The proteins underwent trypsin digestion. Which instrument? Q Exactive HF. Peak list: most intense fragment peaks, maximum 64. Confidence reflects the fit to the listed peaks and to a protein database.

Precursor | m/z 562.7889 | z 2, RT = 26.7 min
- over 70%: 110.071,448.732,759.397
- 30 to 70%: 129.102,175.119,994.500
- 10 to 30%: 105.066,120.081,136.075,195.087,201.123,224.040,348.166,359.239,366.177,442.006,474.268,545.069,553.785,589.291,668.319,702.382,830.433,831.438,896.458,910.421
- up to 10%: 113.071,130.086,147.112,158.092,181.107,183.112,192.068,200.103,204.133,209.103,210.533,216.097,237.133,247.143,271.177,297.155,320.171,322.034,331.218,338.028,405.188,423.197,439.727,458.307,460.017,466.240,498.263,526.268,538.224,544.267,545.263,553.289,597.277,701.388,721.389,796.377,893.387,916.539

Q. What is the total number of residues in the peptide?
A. 10 amino acid residues.

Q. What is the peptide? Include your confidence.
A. EVHGIDDALR
Conf.: 0.99
Other possibilities: none

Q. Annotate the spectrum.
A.
110.07 → immonium H
158.09 → y1-NH3+
175.12 → y1+
195.09 → int(HG)
201.12 → a2+
237.13 → int(VH)
271.18 → y2-NH3+
348.17 → b3-H2O+
359.24 → y3+
366.18 → b3+
405.19 → b4-H2O+
423.20 → b4+
439.73 → y8-H2O++
448.73 → y8++
474.27 → y4+
498.26 → y9++
553.79 → precursor-H2O++
589.29 → y5+
702.38 → y6+
759.40 → y7+
896.46 → y8+
Probable second peptide in the scan: SQNGAAMSFGR (2+, m/z 563.26): b2+ 216.10, y4+ 466.24, y5+ 597.28, y6+ 668.32, y8+ 796.38, y9+ 910.42